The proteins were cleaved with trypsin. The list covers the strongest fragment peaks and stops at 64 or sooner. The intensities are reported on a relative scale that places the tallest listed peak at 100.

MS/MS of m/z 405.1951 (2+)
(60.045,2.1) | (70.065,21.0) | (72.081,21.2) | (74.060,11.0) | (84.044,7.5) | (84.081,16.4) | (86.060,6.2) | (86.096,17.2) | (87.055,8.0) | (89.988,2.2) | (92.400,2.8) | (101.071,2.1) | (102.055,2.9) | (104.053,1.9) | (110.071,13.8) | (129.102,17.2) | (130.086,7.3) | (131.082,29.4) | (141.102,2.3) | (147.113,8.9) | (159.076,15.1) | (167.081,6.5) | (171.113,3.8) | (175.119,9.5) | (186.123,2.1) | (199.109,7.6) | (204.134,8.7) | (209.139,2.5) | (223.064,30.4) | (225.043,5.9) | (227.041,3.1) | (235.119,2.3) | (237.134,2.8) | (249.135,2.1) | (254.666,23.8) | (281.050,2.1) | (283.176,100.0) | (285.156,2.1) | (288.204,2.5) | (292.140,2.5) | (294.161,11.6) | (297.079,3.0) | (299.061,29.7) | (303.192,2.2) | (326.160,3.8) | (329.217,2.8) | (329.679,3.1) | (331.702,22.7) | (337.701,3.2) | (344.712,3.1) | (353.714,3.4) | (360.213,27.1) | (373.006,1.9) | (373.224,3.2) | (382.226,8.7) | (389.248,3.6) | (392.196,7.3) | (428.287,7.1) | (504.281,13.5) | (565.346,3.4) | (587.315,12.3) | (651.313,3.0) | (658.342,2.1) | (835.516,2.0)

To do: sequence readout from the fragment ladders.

Precursor record: m/z 405.1951 | charge 2+ | neutral mass 808.376 Da.

y series, reading in from the C-terminus, initial value water plus a proton (19.018):
y1 175.119: +156.101 = R
y2 288.204: +113.085 = L/I
y3 389.248: +101.044 = T
y4 504.281: +115.033 = D
y5 651.313: +147.032 = M(+15.99)
What is left from the last y ion to MH+: 158.07 = maybe A + S, or G + T; order not shown

That gives (158.07 Da)M(ox)DTLR; these steps do not settle the rest. Mass does not tell L from I, so L stands for either.

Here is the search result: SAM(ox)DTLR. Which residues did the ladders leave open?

158.07 Da is SA, whose residues add up to 158.069.
Peptide mass: 808.375 Da (calculated).

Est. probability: 99%
Fragment matches: y1+ 175.119 | y2+ 288.204 | y3+ 389.248 | y4+ 504.281 | y5+ 651.313 | y5++ 326.160 | b2+ 159.076 | y5-CH4SO+ 587.315 | y5-CH4SO++ 294.161 | a1+ 60.045 | a2+ 131.082 | T immonium 74.060 | L/I immonium 86.096 | M immonium 104.053